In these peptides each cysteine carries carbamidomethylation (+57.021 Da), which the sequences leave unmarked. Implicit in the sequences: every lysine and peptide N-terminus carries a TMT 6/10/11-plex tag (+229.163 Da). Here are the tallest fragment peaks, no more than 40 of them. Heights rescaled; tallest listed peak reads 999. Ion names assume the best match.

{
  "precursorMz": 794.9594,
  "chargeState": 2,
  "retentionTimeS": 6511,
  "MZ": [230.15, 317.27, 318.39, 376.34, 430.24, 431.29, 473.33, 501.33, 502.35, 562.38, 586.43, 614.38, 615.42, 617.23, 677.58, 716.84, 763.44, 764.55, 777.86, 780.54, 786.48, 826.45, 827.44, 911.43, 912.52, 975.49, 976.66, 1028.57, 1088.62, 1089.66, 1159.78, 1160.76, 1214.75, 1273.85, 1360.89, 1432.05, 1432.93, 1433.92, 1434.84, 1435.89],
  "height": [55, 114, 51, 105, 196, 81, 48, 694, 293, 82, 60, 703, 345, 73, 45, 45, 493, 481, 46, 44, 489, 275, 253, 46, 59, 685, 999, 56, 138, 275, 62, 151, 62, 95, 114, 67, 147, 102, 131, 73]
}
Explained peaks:
  376.34 y1+ +K
  562.38 y2+ +W
  763.44 y4+ +SN
  975.49 y6+ +PD
  1088.62 y7+ +L
  1159.78 y8+ +A
  317.27 b1+ +S
  430.24 b2+ +L
  501.33 b3+ +A
  614.38 b4+ +L
  826.45 b6+ +PD
  473.33 a3+
  586.43 a4+
  502.35 b3+ M+1
  615.42 b4+ M+1
Candidate: SLALPDSNWK
Confidence in the match: 0.99
PTMs: only the fixed ones; Chemical formula: C67[13C]8H119N15[15N]2O20; Mass error: +1.0 ppm; Cleavages seen: 7 of 9; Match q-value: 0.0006; Source protein: Ubiquitin carboxyl-terminal hydrolase 47 (PAPYR_2406, A0ABQ8UQC4); Position in protein: 132-141; Protein's organism: Paratrimastix pyriformis; Termini: one end was not made by the enzyme

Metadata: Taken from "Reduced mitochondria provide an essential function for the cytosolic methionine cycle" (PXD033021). The sample material stems from Paratrimastix pyriformis. Conditions of this sample: material: cells; tmt channels: differential centrifugation subcellular fractions (LOPIT). Digestion was done with trypsin. Data were collected with CID fragmentation on Orbitrap Fusion. Fragment m/z values are accurate only to about 0.5.